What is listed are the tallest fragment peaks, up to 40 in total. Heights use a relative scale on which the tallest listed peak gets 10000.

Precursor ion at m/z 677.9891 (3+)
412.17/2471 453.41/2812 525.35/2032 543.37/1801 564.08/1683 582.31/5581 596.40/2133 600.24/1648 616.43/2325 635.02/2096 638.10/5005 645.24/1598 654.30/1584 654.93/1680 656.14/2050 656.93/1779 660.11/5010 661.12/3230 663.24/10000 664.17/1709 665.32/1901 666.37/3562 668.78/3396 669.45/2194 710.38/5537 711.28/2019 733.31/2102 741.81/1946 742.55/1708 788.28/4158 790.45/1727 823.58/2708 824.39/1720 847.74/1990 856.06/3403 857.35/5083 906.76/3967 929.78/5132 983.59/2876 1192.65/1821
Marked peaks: {"y3 +MFR": 453.41, "y4 +E": 582.31, "y5 +Q": 710.38, "y6 +I": 823.58, "y7 +C[Carbamidomethyl]": 983.59, "y9(2+) +NT": 600.24, "y12(2+) +IGN": 741.81, "b6": 663.24, "b10(2+)": 525.35, "b14(2+)": 790.45, "b15(2+) +M": 856.06, "b16(2+) +F": 929.78, "b11-H2O(2+)": 596.40, "b6 isotope": 664.17, "y5 isotope": 711.28, "y6 isotope": 824.39}
Sequence: MAVTFIGNNTC[Carbamidomethyl]IQEMFR
Confidence in the match: near certain
Modifications: carbamidomethylation on C11; Chemical formula: C87H138N24O26S3; Monoisotopic mass: 2030.9376 Da; Intensity explained: 45%; Cleavages seen: 10 of 16; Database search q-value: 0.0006; Protein: Tubulin beta chain (TB927.1.2330, Q4GYY6); Protein positions: 363-379; Organism: Trypanosoma brucei; Observed mass: 2030.945 Da; Order not fixed by the main ion series: M1-F5, G7-N8, N9-T10

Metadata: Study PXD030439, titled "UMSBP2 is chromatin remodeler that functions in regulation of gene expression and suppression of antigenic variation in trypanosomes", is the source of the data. The sample derives from Trypanosoma brucei. Peptides were generated by digestion with trypsin. MS instrument: LTQ Orbitrap | fragmentation: CID. Low-resolution MS/MS; allow 0.5 m/z on fragment masses.